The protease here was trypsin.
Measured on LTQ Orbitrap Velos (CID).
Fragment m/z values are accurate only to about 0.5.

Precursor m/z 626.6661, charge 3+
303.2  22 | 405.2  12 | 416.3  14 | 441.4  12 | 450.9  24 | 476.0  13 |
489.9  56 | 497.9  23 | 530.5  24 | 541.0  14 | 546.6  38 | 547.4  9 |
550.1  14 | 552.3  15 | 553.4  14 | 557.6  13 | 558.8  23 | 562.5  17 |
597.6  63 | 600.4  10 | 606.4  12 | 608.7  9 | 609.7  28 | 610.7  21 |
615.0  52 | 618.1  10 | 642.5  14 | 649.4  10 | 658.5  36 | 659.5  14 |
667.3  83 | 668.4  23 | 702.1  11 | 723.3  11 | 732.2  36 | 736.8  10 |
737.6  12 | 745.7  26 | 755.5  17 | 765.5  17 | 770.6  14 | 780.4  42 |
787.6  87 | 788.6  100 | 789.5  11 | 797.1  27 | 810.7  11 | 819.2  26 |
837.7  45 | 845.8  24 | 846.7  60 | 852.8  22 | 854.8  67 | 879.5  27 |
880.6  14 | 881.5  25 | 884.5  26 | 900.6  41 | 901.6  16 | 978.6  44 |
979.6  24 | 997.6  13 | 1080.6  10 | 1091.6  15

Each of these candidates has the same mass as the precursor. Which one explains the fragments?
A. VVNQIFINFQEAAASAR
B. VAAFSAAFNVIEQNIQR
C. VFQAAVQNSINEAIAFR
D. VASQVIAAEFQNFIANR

VAAFSAAFNVIEQNIQR, labeled B. Matched b and y fragment ions: 3 for A, 19 for B, 0 for C and 2 for D.

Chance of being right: 99%
Interpreted peaks: {"303.2": "y_2", "416.3": "y_3", "530.5": "y_4", "658.5": "y_5", "787.6": "y_6", "900.6": "y_7", "450.9": "y_7++", "557.6": "y_9++", "702.1": "y_12++", "745.7": "y_13++", "819.2": "y_14++", "854.8": "y_15++", "765.5": "b_8", "879.5": "b_9", "978.6": "b_10", "489.9": "b_10++", "1091.6": "b_11", "546.6": "b_11++", "732.2": "b_14++", "788.6": "b_15++", "852.8": "b_16++", "600.4": "b_7-H2O", "659.5": "y_5 iso1", "880.6": "b_9 iso1", "901.6": "y_7 iso1", "979.6": "b_10 iso1"}